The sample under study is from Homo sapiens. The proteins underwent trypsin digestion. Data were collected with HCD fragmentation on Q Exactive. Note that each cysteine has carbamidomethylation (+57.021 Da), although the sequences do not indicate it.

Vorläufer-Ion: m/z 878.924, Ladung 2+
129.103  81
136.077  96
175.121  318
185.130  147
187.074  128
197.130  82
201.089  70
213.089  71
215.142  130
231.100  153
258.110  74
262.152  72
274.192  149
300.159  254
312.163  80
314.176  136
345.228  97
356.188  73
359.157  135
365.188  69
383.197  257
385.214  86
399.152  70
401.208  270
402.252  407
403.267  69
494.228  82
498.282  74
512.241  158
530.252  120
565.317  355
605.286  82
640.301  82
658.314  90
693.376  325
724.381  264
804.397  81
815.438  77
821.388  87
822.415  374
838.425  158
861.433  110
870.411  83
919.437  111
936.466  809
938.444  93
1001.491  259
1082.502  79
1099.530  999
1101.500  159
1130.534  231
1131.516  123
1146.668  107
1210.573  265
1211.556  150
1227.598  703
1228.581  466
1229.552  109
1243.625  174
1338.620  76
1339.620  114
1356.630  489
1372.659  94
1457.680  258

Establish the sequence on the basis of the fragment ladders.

The precursor's neutral mass is 1755.833 Da, given m/z 878.924 and charge 2+.

y ladder, read from the C-terminal end, beginning with water plus a proton (19.018):
y1 175.121: +156.103 = R
y2 274.192: +99.071 = V
y3 345.228: +71.036 = A
y4 402.252: +57.024 = G
y5 565.317: +163.065 = Y
y6 693.376: +128.059 = Q
y7 822.415: +129.039 = E
y8 936.466: +114.051 = N
y9 1099.530: +163.064 = Y
y10 1227.598: +128.068 = Q
y11 1356.630: +129.032 = E
y12 1457.680: +101.050 = T
How far from the last y ion to MH+? 299.16 = a gap, perhaps L/I + W

b series, N-terminal end first, starting from the mass of a proton (1.007):
b ion 187.074: +186.067 = a gap, perhaps W, or A + D, or E + G
b ion 300.159: +113.085 = L/I
b ion 401.208: +101.049 = T
b ion 530.252: +129.044 = E
b ion 658.314: +128.062 = Q
b ion 821.388: +163.074 = Y

Putting the steps together: <186.067>LTEQYNEQYGAVR. This is not a full sequence. L stands for leucine or isoleucine, which have the same mass.

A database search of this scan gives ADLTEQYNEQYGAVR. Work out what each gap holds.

186.067 Da is AD, whose residues add up to 186.064.
Calculated mass 1755.806 Da; observed 1755.833 Da.

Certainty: very high
Assignments: {"Imm-Y": 136.077, "y1": 175.121, "b2": 187.074, "int(LT-H2O)": 197.130, "int(TE-H2O)": 213.089, "int(LT)": 215.142, "int(TE)": 231.100, "int(EQ)": 258.110, "y2": 274.192, "b3": 300.159, "y3": 345.228, "b4-H2O": 383.197, "b4": 401.208, "y4": 402.252, "b5-H2O": 512.241, "b5": 530.252, "y5": 565.317, "y10-H2O++": 605.286, "b6-H2O": 640.301, "b6": 658.314, "y6": 693.376, "b7": 821.388, "y7": 822.415, "precursor-NH3++": 870.411, "y8-NH3": 919.437, "y8": 936.466, "y9-NH3": 1082.502, "y9": 1099.530, "y10-NH3": 1210.573, "y10": 1227.598, "y11-H2O": 1338.620, "y11-NH3": 1339.620, "y11": 1356.630, "y12": 1457.680}